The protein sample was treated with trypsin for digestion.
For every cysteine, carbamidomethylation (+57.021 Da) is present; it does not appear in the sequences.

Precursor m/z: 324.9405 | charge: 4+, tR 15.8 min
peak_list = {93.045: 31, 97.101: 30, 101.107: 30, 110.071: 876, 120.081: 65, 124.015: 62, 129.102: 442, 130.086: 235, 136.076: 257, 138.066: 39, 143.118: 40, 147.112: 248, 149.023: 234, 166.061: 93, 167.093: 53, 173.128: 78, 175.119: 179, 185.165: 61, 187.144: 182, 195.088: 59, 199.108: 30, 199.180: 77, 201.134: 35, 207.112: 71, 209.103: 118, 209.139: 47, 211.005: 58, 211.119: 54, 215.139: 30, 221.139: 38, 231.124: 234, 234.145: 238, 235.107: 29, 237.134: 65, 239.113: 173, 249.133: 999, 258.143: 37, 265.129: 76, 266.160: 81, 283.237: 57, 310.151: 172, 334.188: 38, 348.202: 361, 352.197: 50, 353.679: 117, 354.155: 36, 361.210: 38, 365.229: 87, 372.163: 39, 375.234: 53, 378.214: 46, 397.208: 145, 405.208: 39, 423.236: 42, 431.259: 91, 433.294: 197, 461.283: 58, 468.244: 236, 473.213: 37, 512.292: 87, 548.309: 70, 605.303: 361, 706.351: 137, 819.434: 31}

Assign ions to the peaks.
y1+ +K 147.112 | y2+ +S 234.145 | y3+ +Y 397.208 | y3++ 199.108 | y4+ +A 468.244 | y5+ +H 605.303 | y6+ +T 706.351 | y6++ 353.679 | y7+ +I 819.434 | b2+ +KH 266.160 | b3+ +V 365.229 | y1-H2O+ 129.102 | y1-NH3+ 130.086 | b2-NH3+ 249.133 | b3-NH3+ 348.202 | b4-NH3+ 461.283 | a1+ 101.107 | internal-IT-CO 187.144 | internal-AY-CO 207.112 | internal-HA 209.103 | internal-HV-CO 209.139 | internal-TH-CO 211.119 | internal-IT 215.139 | internal-AY 235.107 | internal-HV 237.134 | internal-TH 239.113 | internal-THA 310.151 | internal-ITH-H2O 334.188 | internal-ITH 352.197 | internal-HAY 372.163 | internal-ITHA 423.236 | internal-THAY 473.213 | Imm-H 110.071 | Imm-Y 136.076

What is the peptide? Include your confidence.
KHVIITHAYSK
Confidence: 0.99

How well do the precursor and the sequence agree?
The expected m/z is 324.9410, making the error -1.6 ppm.

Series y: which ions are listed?
y1, y2, y3, y4, y5, y6 and y7.

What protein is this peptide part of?
Rab GTPase domain-containing protein (A0A3Q0KDD7), residues 378 to 388.